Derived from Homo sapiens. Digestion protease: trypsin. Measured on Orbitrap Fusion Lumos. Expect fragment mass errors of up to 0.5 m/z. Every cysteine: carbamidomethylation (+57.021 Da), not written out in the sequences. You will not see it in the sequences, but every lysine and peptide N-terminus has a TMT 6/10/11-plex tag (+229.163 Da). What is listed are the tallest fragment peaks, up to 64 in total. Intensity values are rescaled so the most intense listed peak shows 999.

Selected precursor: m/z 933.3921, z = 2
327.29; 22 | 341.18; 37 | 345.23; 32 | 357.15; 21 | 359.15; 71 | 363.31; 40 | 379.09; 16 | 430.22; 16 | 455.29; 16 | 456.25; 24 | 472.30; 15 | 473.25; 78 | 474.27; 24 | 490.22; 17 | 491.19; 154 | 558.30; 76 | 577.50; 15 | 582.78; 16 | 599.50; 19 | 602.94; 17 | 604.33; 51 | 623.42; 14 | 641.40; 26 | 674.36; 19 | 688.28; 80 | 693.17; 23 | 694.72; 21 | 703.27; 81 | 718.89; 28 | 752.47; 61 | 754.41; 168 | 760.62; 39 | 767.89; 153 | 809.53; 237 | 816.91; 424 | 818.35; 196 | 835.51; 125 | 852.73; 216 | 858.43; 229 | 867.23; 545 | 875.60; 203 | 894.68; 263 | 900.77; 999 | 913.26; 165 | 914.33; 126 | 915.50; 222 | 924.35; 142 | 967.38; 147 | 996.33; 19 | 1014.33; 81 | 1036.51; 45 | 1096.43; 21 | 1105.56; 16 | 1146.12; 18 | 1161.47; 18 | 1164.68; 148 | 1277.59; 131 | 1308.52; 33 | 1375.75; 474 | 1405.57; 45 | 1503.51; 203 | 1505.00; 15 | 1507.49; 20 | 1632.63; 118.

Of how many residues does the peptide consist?
Length: 13 residues.

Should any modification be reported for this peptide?
Yes, the peptide carries phosphorylation on T4 and phosphorylation on S7.

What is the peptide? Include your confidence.
  EAQT[+79.9663]LDS[+79.9663]QIQETN 0.99

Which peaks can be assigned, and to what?
363.31 = y(3)+ +ETN | 491.19 = y(4)+ +Q | 604.33 = y(5)+ +I | 1014.33 = y(8)+ +DS[+79.9663]Q | 1308.52 = y(10)+ +T[+79.9663]L | 359.15 = b(1)+ +E | 430.22 = b(2)+ +A | 558.30 = b(3)+ +Q | 967.38 = b(6)+ +T[+79.9663]LD | 1503.51 = b(10)+ | 1632.63 = b(11)+ +E | 345.23 = y(3)-H2O+ | 473.25 = y(4)-H2O+ | 996.33 = y(8)-H2O+ | 641.40 = b(4)-H3PO4+ | 754.41 = b(5)-H3PO4+ | 1036.51 = b(7)-H3PO4+ | 1277.59 = b(9)-H3PO4+ | 1405.57 = b(10)-H3PO4+ | 924.35 = precursor-H2O++ | 474.27 = y(4)-H2O+ iso1

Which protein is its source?
Isoform 5 of Microtubule-associated protein 4 (MAP4, P27816-5), residues 797 to 809.

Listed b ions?
b1, b2, b3, b6, b10 and b11.

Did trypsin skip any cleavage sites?
Count: 0.

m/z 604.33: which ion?
m/z 604.33: y(5)+, the last 5 residues (IQETN), charge 1+.